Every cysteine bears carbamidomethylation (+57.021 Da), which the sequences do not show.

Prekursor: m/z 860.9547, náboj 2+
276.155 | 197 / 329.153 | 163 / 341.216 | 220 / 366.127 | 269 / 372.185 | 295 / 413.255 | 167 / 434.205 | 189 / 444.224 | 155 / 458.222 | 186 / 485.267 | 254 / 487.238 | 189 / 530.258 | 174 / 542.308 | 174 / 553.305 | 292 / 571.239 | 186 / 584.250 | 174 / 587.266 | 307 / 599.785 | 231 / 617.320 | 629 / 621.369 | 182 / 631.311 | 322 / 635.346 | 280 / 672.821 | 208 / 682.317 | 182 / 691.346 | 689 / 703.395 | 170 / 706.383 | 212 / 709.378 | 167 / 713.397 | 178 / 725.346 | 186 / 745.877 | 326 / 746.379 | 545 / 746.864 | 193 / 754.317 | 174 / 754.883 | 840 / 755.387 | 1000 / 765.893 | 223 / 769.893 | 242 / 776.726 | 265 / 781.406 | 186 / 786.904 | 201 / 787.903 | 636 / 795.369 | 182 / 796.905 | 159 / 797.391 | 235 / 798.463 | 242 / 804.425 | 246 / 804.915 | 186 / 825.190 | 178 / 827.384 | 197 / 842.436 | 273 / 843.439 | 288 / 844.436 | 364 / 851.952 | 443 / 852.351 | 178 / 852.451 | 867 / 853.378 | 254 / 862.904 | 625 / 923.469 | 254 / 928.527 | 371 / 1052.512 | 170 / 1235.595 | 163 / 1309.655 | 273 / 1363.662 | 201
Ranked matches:
1) LVQAEKEKNEYLEK, almost certain
Modified residues: none | Formula: C76H125N19O26 | Theoretical neutral mass: 1719.9043 Da | Precursor mass error: -5.5 ppm | Share of listed intensity explained: 38% | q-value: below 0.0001 | Neutral mass: 1719.895 Da | Order not shown by the fragments: E5-K6, N9-L12
Assigned peaks:
276.155 | 197 "y2+" / 329.153 | 163 "unassigned" / 341.216 | 220 "b3+" / 366.127 | 269 "unassigned" / 372.185 | 295 "internal EKN" / 413.255 | 167 "unassigned" / 434.205 | 189 "unassigned" / 444.224 | 155 "unassigned" / 458.222 | 186 "internal AEKE" / 485.267 | 254 "unassigned" / 487.238 | 189 "unassigned" / 530.258 | 174 "unassigned" / 542.308 | 174 "unassigned" / 553.305 | 292 "unassigned" / 571.239 | 186 "unassigned" / 584.250 | 174 "unassigned" / 587.266 | 307 "unassigned" / 599.785 | 231 "unassigned" / 617.320 | 629 "unassigned" / 621.369 | 182 "unassigned" / 631.311 | 322 "unassigned" / 635.346 | 280 "unassigned" / 672.821 | 208 "unassigned" / 682.317 | 182 "unassigned" / 691.346 | 689 "unassigned" / 703.395 | 170 "unassigned" / 706.383 | 212 "unassigned" / 709.378 | 167 "unassigned" / 713.397 | 178 "unassigned" / 725.346 | 186 "unassigned" / 745.877 | 326 "y12-H2O++" / 746.379 | 545 "y12-NH3++" / 746.864 | 193 "unassigned" / 754.317 | 174 "unassigned" / 754.883 | 840 "y12++" / 755.387 | 1000 "y12++ 13C" / 765.893 | 223 "unassigned" / 769.893 | 242 "unassigned" / 776.726 | 265 "unassigned" / 781.406 | 186 "b7-NH3+" / 786.904 | 201 "unassigned" / 787.903 | 636 "b13++" / 795.369 | 182 "y6+" / 796.905 | 159 "unassigned" / 797.391 | 235 "unassigned" / 798.463 | 242 "unassigned" / 804.425 | 246 "y13++" / 804.915 | 186 "unassigned" / 825.190 | 178 "unassigned" / 827.384 | 197 "unassigned" / 842.436 | 273 "unassigned" / 843.439 | 288 "unassigned" / 844.436 | 364 "unassigned" / 851.952 | 443 "precursor-H2O++" / 852.351 | 178 "unassigned" / 852.451 | 867 "precursor-NH3++" / 853.378 | 254 "unassigned" / 862.904 | 625 "unassigned" / 923.469 | 254 "y7+" / 928.527 | 371 "unassigned" / 1052.512 | 170 "y8+" / 1235.595 | 163 "unassigned" / 1309.655 | 273 "y10+" / 1363.662 | 201 "y11-NH3+"

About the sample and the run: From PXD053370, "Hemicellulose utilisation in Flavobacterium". Source organism: Flavobacterium sp. F52. For digestion, trypsin was used. Spectra were acquired on Orbitrap Fusion.